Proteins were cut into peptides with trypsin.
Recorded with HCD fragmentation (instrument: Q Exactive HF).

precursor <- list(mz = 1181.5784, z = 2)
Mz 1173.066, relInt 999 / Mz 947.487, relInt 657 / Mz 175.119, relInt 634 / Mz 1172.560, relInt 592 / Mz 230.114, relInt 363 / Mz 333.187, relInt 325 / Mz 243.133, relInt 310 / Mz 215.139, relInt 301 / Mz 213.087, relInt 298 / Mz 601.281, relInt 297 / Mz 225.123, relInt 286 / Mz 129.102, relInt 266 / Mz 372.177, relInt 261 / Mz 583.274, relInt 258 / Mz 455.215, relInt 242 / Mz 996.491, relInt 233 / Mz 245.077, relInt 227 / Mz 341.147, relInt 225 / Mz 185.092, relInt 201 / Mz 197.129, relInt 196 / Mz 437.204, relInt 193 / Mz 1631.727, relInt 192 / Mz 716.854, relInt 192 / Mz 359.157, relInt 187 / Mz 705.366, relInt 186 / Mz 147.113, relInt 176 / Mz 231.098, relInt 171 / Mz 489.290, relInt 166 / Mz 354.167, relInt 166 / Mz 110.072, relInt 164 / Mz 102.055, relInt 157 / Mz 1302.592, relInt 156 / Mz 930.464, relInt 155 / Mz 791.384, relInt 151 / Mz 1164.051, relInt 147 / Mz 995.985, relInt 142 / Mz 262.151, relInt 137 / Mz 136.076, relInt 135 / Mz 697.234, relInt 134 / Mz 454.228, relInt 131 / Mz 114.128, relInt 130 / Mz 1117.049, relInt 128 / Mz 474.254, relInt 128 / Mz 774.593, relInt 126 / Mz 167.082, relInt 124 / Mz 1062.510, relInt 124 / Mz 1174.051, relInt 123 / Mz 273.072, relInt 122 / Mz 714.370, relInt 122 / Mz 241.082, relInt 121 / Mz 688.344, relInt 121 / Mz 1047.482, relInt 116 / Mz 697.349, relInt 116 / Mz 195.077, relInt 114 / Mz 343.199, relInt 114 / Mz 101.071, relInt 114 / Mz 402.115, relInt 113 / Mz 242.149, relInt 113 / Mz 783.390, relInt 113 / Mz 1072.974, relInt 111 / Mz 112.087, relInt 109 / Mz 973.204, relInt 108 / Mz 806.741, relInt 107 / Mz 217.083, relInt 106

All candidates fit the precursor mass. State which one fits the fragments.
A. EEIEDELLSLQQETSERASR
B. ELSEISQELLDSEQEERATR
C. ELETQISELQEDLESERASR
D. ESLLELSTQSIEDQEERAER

Which one? C, ELETQISELQEDLESERASR.

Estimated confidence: strong
Interpreted peaks: [(101.07, "imm. Q"), (102.06, "a1"), (112.09, "imm. R-NH3"), (175.12, "y1"), (213.09, "int ET-H2O"), (215.14, "a2"), (217.08, "int SE"), (225.12, "b2-H2O"), (230.11, "int TQ"), (231.10, "int ET"), (242.15, "int QI"), (243.13, "b2"), (245.08, "int ED"), (262.15, "y2"), (333.19, "y3"), (341.15, "int ETQ-H2O"), (343.20, "int TQI"), (354.17, "b3-H2O"), (359.16, "int ETQ"), (372.18, "b3"), (455.22, "b4-H2O"), (489.29, "y4"), (583.27, "b5-H2O"), (601.28, "b5"), (688.34, "y6-NH3"), (697.35, "b6-NH3"), (705.37, "y6"), (714.37, "b6"), (716.85, "y12²⁺"), (783.39, "b7-H2O"), (930.46, "y8-NH3"), (947.49, "y8"), (995.99, "y17²⁺"), (996.49, "y17²⁺ M+1"), (1062.51, "y9"), (1117.05, "y19²⁺"), (1172.56, "p-H2O²⁺"), (1173.07, "p-NH3²⁺"), (1302.59, "y11-NH3")]